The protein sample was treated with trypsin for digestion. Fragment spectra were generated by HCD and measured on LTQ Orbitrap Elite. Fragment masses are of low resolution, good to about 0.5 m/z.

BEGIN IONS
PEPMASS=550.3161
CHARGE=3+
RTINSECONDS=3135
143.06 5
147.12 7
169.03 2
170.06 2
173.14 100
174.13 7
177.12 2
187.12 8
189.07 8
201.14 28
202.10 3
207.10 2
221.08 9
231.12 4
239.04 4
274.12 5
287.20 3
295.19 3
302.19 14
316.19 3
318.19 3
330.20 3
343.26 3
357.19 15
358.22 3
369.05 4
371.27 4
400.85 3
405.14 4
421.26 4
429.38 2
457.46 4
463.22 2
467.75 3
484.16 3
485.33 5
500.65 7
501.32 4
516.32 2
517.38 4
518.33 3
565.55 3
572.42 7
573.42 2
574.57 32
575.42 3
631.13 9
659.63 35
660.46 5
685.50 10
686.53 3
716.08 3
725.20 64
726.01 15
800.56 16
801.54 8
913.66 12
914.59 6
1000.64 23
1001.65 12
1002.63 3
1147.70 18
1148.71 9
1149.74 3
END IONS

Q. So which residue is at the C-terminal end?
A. Lysine (K)

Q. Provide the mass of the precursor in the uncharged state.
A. It is 1647.926 Da, since (m/z − 1.00728) × 3 gives that value.

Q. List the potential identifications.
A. SIMGIFSLDLSKPIK [firm]

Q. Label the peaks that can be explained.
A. y1 147.12 | a2 173.14 | b2 201.14 | y6++ 343.26 | y3 357.19 | y3 13C 358.22 | b4-H2O 371.27 | y7++ 400.85 | y8++ 457.46 | y4 485.33 | y5 572.42 | y5 13C 573.42 | y10++ 574.57 | y11++ 631.13 | y12++ 659.63 | y6 685.50 | y6 13C 686.53 | y13++ 725.20 | y7 800.56 | y7 13C 801.54 | y8 913.66 | y8 13C 914.59 | y9 1000.64 | y9 13C 1001.65 | y10 1147.70 | y10 13C 1148.71

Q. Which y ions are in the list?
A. y1, y3, y4, y5, y6, y7, y8, y9, y10, y11, y12 and y13.

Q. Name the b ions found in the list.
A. b2.

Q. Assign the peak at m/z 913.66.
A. The annotation at m/z 913.66 is y8, which stands for the last 8 residues (LDLSKPIK), charge 1+.

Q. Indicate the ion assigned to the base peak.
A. The peak at m/z 173.14 is assigned to a2, which represents the first 2 residues (SI), charge 1+, minus CO.